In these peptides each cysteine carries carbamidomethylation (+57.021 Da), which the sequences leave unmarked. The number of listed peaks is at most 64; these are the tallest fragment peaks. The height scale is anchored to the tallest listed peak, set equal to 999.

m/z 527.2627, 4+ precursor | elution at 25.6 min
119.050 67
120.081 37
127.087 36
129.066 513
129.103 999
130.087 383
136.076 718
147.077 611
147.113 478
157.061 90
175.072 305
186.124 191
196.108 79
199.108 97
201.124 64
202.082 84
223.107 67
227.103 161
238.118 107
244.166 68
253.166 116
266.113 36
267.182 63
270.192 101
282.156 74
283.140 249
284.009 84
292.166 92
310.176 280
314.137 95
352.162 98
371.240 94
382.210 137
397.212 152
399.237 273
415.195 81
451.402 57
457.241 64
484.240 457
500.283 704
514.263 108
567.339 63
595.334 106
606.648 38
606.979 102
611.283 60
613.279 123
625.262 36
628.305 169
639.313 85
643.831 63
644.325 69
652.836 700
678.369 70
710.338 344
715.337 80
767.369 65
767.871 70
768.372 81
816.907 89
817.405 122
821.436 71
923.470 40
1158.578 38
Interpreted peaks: 147.113 y1 | 310.176 y2 | 397.212 y3 | 199.108 y3++ | 484.240 y4 | 613.279 y5 | 710.338 y6 | 652.836 y10++ | 767.369 y12++ | 816.907 y13++ | 606.648 y15+++ | 175.072 b2 | 129.103 y1-H2O | 130.087 y1-NH3 | 292.166 y2-H2O | 643.831 y10-H2O++ | 644.325 y10-NH3++ | 157.061 b2-H2O | 147.077 a2 | 186.124 internal GK | 202.082 internal SN | 227.103 internal PE | 314.137 internal PES | 399.237 internal NGKV | 457.241 internal KVND | 595.334 internal KRFY | 120.081 imm(F) | 136.076 imm(Y) | 767.871 y12++ 13C | 768.372 y12++ 13C2 | 817.405 y13++ 13C
Peptide: SSNGKVNDKRFYPESSYK, near certain
Chemical formula: C92H140N26O31
Mass error: +1.9 ppm
Species: Homo sapiens
Precursor neutral mass: 2105.022 Da

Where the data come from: Origin (species): Homo sapiens. The experiment used HCD for fragmentation.